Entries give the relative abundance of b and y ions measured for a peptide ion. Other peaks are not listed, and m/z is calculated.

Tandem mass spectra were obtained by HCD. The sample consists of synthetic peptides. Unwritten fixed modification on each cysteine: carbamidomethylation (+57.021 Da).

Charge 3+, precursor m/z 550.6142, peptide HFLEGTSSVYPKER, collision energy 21
175.119	5	y1
265.158	25	y4++
285.135	57	b2
346.690	26	y5++
396.224	6	y6++
529.309	62	y4
562.291	16	y10++
626.812	21	y11++
683.354	100	y12++
692.373	45	y5
738.362	16	b13++
756.888	82	y13++
791.441	7	y6
859.394	19	b8
958.463	30	b9
1121.526	6	b10

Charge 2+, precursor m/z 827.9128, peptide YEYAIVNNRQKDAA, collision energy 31
293.113	100	b2
404.214	8	y4
456.177	50	b3
508.268	4	y9++
527.214	47	b4
564.810	12	y10++
600.328	12	y11++
640.298	13	b5
681.860	52	y12++
688.374	8	y6
739.366	16	b6
746.381	13	y13++
747.870	33	b12++
783.389	19	b13++
802.417	11	y7
916.460	58	y8
1015.528	83	y9
1123.553	5	b9
1128.612	45	y10
1199.649	30	y11
1251.612	4	b10
1362.712	21	y12

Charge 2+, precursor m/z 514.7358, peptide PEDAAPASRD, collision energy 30
134.045	2	y1
227.103	37	b2
273.138	2	y5++
342.130	34	b3
413.167	21	b4
448.215	6	y4
484.204	21	b5
545.268	100	y5
616.305	29	y6
687.342	25	y7
802.369	75	y8
931.412	34	y9

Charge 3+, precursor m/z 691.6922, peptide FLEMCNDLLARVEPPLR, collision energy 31
175.119	5	y1
261.160	26	b2
390.202	12	b3
433.764	2	y7++
469.283	5	y8++
482.309	26	y4
525.825	5	y9++
582.367	14	y10++
611.351	1	y5
639.880	6	y11++
696.902	16	y12++
710.420	2	y6
776.917	39	y13++
842.437	59	y14++
906.958	100	y15++
963.500	10	y16++

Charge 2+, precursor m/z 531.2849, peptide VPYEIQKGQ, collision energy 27
147.076	4	y1
197.128	13	b2
204.098	5	y2
332.193	6	y3
433.224	3	y7++
460.251	8	y4
481.751	100	y8++
489.234	6	b4
573.336	16	y5
602.318	4	b5
702.378	20	y6
730.377	5	b6
865.441	29	y7
962.494	12	y8

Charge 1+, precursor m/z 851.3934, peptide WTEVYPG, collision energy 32
173.092	89	y2
288.134	35	b2
336.155	34	y3
417.177	100	b3
516.245	38	b4
679.309	22	b5

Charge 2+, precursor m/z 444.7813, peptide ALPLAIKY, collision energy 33
182.081	26	y1
185.128	22	b2
282.181	93	b3
310.176	55	y2
352.721	100	y6++
395.265	31	b4
423.260	13	y3
466.302	2	b5
494.297	44	y4
607.381	33	y5
704.434	34	y6

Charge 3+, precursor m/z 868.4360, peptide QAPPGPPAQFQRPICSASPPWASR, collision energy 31
175.119	13	y1
200.103	13	b2
297.156	17	b3
357.190	4	y6++
645.336	4	b7
713.373	13	y6
742.875	9	y13++
800.405	9	y7
806.904	9	y14++
871.442	9	y8
880.438	22	y15++
944.468	22	y16++
958.474	9	y9
979.986	17	y17++
1028.513	70	y18++
1077.039	48	y19++
1105.550	57	y20++
1118.505	9	y10
1154.076	100	y21++
1202.603	57	y22++
1328.642	13	y12

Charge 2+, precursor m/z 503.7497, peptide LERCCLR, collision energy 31
175.119	65	y1
243.134	24	b2
288.203	10	y2
360.152	9	b5++
382.686	100	y5++
399.235	11	b3
447.208	12	y6++
448.234	14	y3
559.266	7	b4
608.264	43	y4
719.296	26	b5
832.380	32	b6

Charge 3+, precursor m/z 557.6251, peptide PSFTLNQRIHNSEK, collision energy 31
147.113	14	y1
185.092	18	b2
276.155	3	y2
332.160	1	b3
363.187	5	y3
433.208	2	b4
477.230	8	y4
506.270	2	y8++
563.292	9	y9++
597.823	3	b10++
614.289	5	y5
619.834	13	y10++
654.844	4	b11++
670.357	30	y11++
698.360	3	b12++
727.373	3	y6
743.892	57	y12++
762.881	4	b13++
787.408	100	y13++
788.394	28	b7
883.474	1	y7
1011.533	2	y8
1125.576	3	y9

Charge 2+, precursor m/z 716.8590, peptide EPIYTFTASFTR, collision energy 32
175.119	17	y1
227.103	9	b2
276.167	6	y2
340.187	5	b3
423.235	6	y3
503.250	3	b4
510.267	20	y4
581.304	29	y5
604.298	2	b5
652.338	2	y11++
682.352	63	y6
829.420	86	y7
930.468	100	y8
1093.531	57	y9
1206.615	15	y10

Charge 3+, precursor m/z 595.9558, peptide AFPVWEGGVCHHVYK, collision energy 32
147.113	11	y1
219.113	18	b2
310.176	28	y2
316.166	2	b3
342.185	2	y5++
409.245	8	y3
422.200	3	y6++
471.734	2	y7++
500.245	2	y8++
528.756	26	y9++
546.303	14	y4
593.277	19	y10++
683.362	12	y5
686.317	100	y11++
735.851	35	y12++
784.377	48	y13++
843.393	13	y6
844.399	5	b8
942.461	2	y7
943.467	2	b9
999.483	7	y8
1056.504	36	y9
1185.547	18	y10
1371.626	16	y11

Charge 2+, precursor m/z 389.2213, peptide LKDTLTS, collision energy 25
106.050	100	y1
207.098	83	y2
242.186	14	b2
286.176	4	b5++
336.700	34	b6++
357.213	16	b3
458.261	28	b4
571.345	77	b5
664.351	37	y6
672.393	58	b6

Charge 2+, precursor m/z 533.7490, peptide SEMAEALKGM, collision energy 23
150.058	19	y1
207.080	23	y2
217.082	100	b2
335.175	35	y3
348.122	42	b3
419.159	27	b4
425.712	50	y8++
448.259	23	y4
459.223	12	b9++
519.296	46	y5
548.202	15	b5
619.239	15	b6
648.339	81	y6
719.376	77	y7
732.323	23	b7
850.416	85	y8
860.418	8	b8
917.440	12	b9